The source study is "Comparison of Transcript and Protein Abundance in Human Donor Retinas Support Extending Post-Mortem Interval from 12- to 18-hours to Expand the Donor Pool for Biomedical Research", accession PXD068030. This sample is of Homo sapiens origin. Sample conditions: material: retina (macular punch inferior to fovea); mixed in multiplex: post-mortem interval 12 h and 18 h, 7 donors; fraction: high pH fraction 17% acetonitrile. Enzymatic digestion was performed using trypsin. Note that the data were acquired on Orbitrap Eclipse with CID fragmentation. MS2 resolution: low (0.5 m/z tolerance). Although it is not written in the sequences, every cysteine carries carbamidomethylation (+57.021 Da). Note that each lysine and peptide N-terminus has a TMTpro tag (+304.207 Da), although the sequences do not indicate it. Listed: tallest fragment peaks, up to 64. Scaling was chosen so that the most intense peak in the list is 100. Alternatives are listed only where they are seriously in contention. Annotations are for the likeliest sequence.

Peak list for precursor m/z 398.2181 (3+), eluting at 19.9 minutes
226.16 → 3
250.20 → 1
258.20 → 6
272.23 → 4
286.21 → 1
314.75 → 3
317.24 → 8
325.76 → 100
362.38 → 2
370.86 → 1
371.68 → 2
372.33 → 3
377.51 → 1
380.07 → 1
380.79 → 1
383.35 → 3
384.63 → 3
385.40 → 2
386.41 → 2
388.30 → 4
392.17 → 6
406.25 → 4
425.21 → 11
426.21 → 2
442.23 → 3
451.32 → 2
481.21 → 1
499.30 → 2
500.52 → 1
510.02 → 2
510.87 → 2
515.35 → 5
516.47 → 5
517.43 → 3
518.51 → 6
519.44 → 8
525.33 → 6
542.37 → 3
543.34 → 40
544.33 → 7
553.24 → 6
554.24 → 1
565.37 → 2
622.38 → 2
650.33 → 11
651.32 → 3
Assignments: 425.21 [y3+ +YSR], 553.24 [y4+ +Q], 650.33 [y5+ +P], 325.76 [y5++], 406.25 [b1+ +T], 543.34 [b2+ +H], 525.33 [b2-H2O+], 515.35 [a2+], 426.21 [y3+ isotope], 544.33 [b2+ isotope], 554.24 [y4+ isotope], 651.32 [y5+ isotope]
Possible identities:
1) THPQYSR [0.95]
Modifications: only the fixed ones
Molecular formula: C46[13C]7H82N14[15N]2O15
Matched intensity: 66%
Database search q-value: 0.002
Protein's organism: Homo sapiens
Precursor neutral mass: 1191.632 Da
Order not fixed by the main ion series: Y5-R7